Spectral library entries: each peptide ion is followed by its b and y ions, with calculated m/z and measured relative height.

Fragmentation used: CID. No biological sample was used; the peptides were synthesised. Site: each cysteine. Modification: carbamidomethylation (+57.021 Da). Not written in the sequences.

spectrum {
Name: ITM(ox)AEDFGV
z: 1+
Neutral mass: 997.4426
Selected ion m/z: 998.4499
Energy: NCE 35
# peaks
433.212|2 <b4>; 562.254|9 <b5>; 566.246|2 <y5>; 637.283|4 <y6>; 677.281|25 <b6>; 784.318|8 <y7>; 824.349|100 <b7>; 881.371|43 <b8>
}

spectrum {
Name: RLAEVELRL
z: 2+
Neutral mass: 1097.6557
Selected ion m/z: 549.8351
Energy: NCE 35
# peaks
270.192|4 <b2>; 288.203|21 <y2>; 341.230|2 <b3>; 401.287|95 <y3>; 470.272|21 <b4>; 484.288|31 <b8++>; 530.330|1 <y4>; 569.341|7 <b5>;
629.398|16 <y5>; 698.383|100 <b6>; 758.441|2 <y6>; 811.467|10 <b7>; 829.478|9 <y7>; 942.562|10 <y8>
}

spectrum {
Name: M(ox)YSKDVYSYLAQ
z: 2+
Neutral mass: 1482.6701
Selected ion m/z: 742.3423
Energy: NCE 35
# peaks
218.114|5 <y2>; 311.106|3 <b2>; 331.198|6 <y3>; 398.138|2 <b3>; 494.261|6 <y4>; 495.715|2 <b8++>; 526.233|4 <b4>; 543.777|2 <y9++>;
577.247|9 <b9++>; 581.293|12 <y5>; 587.293|7 <y10++>; 633.789|44 <b10++>; 641.260|5 <b5>; 668.825|27 <y11++>; 669.308|100 <b11++>; 843.425|1 <y7>;
903.392|17 <b7>; 958.452|1 <y8>; 990.424|10 <b8>; 1086.547|2 <y9>; 1153.487|16 <b9>; 1173.579|2 <y10>; 1266.571|33 <b10>; 1336.642|9 <y11>;
1337.608|42 <b11>
}

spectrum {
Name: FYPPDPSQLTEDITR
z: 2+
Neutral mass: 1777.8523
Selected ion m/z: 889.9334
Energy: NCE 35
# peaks
734.868|100 <y13++>; 1159.595|5 <y10>; 1371.675|1 <y12>; 1468.728|1 <y13>
}